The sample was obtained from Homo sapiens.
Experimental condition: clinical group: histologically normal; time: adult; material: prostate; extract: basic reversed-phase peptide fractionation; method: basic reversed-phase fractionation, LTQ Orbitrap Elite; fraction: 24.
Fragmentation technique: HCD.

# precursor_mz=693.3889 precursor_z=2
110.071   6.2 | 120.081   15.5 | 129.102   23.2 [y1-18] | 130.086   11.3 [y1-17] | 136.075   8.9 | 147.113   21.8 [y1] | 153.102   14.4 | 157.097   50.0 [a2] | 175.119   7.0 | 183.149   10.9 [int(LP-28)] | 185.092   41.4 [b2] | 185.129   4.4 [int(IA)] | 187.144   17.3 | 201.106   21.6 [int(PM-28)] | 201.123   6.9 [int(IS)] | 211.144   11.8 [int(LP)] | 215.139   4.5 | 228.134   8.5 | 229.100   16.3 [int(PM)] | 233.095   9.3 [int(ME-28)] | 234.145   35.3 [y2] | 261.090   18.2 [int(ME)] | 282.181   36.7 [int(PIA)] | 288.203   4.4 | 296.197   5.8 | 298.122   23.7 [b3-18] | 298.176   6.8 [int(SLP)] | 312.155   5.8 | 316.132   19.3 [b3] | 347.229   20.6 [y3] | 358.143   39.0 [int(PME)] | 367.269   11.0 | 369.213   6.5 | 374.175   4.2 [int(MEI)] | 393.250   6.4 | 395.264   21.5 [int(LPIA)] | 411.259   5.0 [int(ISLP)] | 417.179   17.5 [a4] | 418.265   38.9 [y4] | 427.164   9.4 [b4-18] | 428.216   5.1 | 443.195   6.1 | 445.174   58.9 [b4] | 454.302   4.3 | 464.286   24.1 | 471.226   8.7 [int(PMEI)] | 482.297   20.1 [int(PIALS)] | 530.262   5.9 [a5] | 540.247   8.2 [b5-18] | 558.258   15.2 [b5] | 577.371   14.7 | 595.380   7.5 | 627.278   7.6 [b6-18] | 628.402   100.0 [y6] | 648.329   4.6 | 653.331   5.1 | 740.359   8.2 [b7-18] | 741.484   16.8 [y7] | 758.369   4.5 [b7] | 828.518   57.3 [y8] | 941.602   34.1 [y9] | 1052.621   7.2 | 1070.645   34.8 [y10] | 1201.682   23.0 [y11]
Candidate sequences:
#1 SPMEISLPIALSK - secure, 99%
Modifications: none
Molecular formula: C62H108N14O19S
Explained intensity: 82%
Protein match: Leukotriene A-4 hydrolase (LTA4H, P09960)
Location: 85-97
Protein's organism: Homo sapiens
Measured neutral mass: 1384.763 Da
Order taken from the database: S1-P2, P8-I9